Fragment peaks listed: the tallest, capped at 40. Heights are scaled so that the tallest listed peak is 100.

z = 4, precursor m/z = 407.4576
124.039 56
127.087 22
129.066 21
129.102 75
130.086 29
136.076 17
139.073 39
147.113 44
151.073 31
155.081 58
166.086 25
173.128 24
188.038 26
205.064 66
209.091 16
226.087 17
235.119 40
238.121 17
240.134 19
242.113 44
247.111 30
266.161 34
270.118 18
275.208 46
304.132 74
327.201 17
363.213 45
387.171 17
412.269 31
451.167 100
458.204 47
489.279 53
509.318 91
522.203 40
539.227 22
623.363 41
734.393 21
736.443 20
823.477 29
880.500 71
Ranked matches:
* GM(ox)VM(ox)AQPGSINPHKK [70%]
* GM(ox)VMSQPGSINPHKK [25%]
Different peptides fit this precursor.
Precursor neutral mass: 1625.801 Da
Peak annotations under the best match: b4+ at 451.167, y4+ at 509.318, y1-H2O+ at 129.102, b3+ at 304.132, y8+ at 880.500, b2+ at 205.064, PG internal at 155.081, y9++ at 489.279, b5-CH4SO+ at 458.204, y2+ at 275.208, PHK internal at 363.213, PGS internal at 242.113, y1+ at 147.113, y5+ at 623.363, b5+ at 522.203, PH internal at 235.119, HK internal at 266.161, y3+ at 412.269, M(ox)V internal at 247.111, y1-NH3+ at 130.086, y7+ at 823.477, PG-CO internal at 127.087, y6+ at 736.443, b3-CH4SO+ at 240.134, b4-CH4SO+ at 387.171

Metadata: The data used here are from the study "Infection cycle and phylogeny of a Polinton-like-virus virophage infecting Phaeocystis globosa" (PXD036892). Viral lysates: SDS lysis, SDS-PAGE and in-gel trypsin digestion, 60 min gradient. Cells: SDS lysis, bead beating and sonication, S-Trap in-solution trypsin digestion, 120 min gradient. Nano-LC-MS/MS on Q Exactive Plus or HF, positive mode, data-dependent HCD. Recorded for this sample: method: Q Exactive HF. The protease here was trypsin. Fragmentation technique: HCD.